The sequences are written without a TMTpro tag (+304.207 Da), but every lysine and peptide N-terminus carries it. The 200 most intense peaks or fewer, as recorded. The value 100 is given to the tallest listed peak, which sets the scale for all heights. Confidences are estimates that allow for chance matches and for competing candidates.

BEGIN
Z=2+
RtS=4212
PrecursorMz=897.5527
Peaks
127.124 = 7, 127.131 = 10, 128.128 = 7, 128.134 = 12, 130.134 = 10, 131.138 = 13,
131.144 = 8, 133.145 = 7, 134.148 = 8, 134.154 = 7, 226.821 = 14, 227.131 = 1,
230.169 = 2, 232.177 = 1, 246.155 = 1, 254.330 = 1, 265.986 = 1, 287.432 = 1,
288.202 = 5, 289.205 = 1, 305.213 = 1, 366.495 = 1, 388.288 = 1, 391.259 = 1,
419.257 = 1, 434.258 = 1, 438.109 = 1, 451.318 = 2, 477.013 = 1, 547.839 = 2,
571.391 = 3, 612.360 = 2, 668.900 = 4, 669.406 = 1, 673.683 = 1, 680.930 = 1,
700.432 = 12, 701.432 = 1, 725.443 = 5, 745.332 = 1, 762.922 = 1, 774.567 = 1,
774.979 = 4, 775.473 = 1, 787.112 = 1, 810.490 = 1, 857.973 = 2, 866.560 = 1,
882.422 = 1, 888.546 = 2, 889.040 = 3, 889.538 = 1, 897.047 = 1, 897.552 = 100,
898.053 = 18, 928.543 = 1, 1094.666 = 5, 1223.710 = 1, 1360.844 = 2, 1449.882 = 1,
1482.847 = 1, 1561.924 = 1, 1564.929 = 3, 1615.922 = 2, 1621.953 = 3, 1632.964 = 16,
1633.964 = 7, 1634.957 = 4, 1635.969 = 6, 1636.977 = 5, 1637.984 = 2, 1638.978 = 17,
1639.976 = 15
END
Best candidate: EKLDELIVAR (99%)
Modifications: only the fixed ones
Molecular formula: C68[13C]14H142N16[15N]4O23
Calculated mass: 1793.0908 Da
Mass error: +0.0 ppm
Matched intensity: 67%
Bonds covered: 8 of 9
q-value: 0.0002
From protein: CTP synthase (pyrG, Q6MPP0)
Location: 254-263
Taxon: Bdellovibrio bacteriovorus
Neutral mass: 1793.091 Da
Residues whose order the peaks leave open: L3-D4
What each peak is:
ion	m/z
reporter ion	127.124
reporter ion	127.131
reporter ion	128.128
reporter ion	128.134
reporter ion	130.134
reporter ion	131.138
reporter ion	131.144
reporter ion	133.145
reporter ion	134.148
reporter ion	134.154
y2	246.155
whole tag	305.213
b1	434.258
y5	571.391
b5^2	612.360
b6^2	668.900
b6^2 isotope	669.406
y9^2	680.930
y6	700.432
y6 isotope	701.432
b7^2	725.443
b8^2	774.979
b9^2	810.490
b2	866.560
precursor-18^2	888.546
precursor-17^2	889.040
precursor-17^2 isotope	889.538
precursor^2	897.552
precursor^2 isotope	898.053
y8	928.543
b4	1094.666
b5	1223.710
y9	1360.844
b7	1449.882

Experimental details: The sample under study is from Bdellovibrio bacteriovorus HD100. Sample conditions: strain: HD100 and K-12 MG1655; material: cell pellet; genotype: wild type; medium: Ca/HEPES buffer. The proteins underwent trypsin digestion. Tandem mass spectra were obtained on Orbitrap Fusion Lumos.